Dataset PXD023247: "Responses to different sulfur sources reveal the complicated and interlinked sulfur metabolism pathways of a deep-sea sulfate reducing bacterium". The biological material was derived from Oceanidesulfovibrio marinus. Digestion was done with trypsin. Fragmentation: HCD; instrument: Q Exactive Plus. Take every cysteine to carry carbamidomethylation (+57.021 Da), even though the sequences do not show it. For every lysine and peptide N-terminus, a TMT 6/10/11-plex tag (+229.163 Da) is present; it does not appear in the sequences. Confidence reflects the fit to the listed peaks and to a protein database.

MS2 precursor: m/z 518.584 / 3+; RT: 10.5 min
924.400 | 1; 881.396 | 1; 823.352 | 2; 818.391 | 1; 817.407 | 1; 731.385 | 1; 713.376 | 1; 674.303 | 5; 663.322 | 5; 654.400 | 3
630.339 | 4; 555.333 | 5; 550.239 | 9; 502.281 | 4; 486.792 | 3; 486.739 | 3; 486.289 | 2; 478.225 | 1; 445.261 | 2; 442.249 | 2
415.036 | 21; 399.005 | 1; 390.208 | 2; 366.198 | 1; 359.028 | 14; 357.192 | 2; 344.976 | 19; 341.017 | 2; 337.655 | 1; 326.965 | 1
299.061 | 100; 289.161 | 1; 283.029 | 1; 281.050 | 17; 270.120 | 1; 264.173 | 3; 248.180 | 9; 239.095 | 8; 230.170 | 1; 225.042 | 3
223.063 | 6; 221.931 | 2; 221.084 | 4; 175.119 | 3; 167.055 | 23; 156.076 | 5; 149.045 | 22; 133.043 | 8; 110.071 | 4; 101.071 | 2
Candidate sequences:
1. NTGQTCICTNR	90%
Mods: only the fixed ones | Cleavages seen: 9 of 10
Ions assigned:
mz,ion
101.071,Imm-Q
133.043,Imm-C(cam)
175.119,y1+
230.170,intact tag
289.161,y2+
390.208,y3+
445.261,b2+
502.281,b3+
550.239,y4+
630.339,b4+
663.322,y5+
713.376,b5-H2O+
731.385,b5+
823.352,y6+
924.400,y7+